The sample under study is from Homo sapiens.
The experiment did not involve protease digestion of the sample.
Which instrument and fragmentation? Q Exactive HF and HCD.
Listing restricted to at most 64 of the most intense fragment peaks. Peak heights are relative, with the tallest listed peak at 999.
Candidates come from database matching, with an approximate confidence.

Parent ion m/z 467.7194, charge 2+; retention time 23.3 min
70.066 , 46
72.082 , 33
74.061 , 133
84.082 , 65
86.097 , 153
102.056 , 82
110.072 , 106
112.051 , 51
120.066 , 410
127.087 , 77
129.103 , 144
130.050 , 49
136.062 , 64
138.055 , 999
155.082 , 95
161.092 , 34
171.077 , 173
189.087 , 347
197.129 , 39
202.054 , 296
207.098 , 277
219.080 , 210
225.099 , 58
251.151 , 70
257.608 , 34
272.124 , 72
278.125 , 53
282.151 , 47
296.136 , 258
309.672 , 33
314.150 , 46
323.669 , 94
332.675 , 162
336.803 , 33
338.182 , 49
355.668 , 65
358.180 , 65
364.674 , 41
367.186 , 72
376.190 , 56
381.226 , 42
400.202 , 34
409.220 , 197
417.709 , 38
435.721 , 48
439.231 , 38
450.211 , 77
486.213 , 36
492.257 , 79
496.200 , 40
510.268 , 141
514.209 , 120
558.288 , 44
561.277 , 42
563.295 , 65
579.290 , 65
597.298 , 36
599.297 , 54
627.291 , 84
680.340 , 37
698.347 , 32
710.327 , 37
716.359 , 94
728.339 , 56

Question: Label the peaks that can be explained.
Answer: 120.066 = y1; 207.098 = y2; 558.288 = y5; 716.359 = y7; 219.080 = b2; 514.209 = b5; 257.608 = b5++; 627.291 = b6; 314.150 = b6++; 728.339 = b7; 364.674 = b7++; 102.056 = y1-H2O; 189.087 = y2-H2O; 698.347 = y7-H2O; 155.082 = b2-CH4SO; 450.211 = b5-CH4SO; 496.200 = b5-H2O; 563.295 = b6-CH4SO; 710.327 = b7-H2O; 355.668 = b7-H2O++; 486.213 = a5; 599.297 = a6; 435.721 = precursor-CH4SO++; 278.125 = int ASH-H2O; 296.136 = int ASH; 338.182 = int SHL; 409.220 = int ASHL; 439.231 = int SHLT; 74.061 = immonium T; 86.097 = immonium L/I; 110.072 = immonium H

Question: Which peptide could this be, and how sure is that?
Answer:
#1 AM[Oxidation]ASHLTST	99%

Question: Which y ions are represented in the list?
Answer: y1, y2, y5 and y7.